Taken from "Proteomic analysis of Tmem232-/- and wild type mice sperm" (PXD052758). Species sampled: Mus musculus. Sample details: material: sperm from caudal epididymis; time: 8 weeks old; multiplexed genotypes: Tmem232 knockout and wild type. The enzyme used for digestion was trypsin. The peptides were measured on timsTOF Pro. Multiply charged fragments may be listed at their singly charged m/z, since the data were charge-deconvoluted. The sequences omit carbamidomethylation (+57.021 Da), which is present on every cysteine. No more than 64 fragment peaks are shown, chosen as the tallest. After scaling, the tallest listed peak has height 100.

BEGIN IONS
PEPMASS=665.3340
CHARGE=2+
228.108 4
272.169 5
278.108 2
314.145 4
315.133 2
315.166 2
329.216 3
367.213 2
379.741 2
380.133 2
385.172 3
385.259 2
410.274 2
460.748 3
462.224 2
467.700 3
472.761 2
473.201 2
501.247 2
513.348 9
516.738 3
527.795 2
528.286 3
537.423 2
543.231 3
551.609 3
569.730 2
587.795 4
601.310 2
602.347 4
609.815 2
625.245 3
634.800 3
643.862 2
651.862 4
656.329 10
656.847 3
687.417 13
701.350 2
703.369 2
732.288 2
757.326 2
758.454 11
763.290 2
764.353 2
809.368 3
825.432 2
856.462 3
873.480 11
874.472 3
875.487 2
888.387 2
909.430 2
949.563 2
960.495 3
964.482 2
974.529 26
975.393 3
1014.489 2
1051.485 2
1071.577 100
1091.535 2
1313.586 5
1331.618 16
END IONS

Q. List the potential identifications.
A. EEPTDASSLKPR
Estimated probability: 99%
Alternatives: none close

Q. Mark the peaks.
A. y2 272.17 | internal-PTDA 385.17 | y4 513.35 | b6-18 625.25 | prec-18^2 656.33 | y6 687.42 | y7 758.45 | y8-17 856.46 | y8 873.48 | y9 974.53 | y10 1071.58

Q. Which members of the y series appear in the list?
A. y2, y4, y6, y7, y8, y9 and y10.

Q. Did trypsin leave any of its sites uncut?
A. The peptide contains none.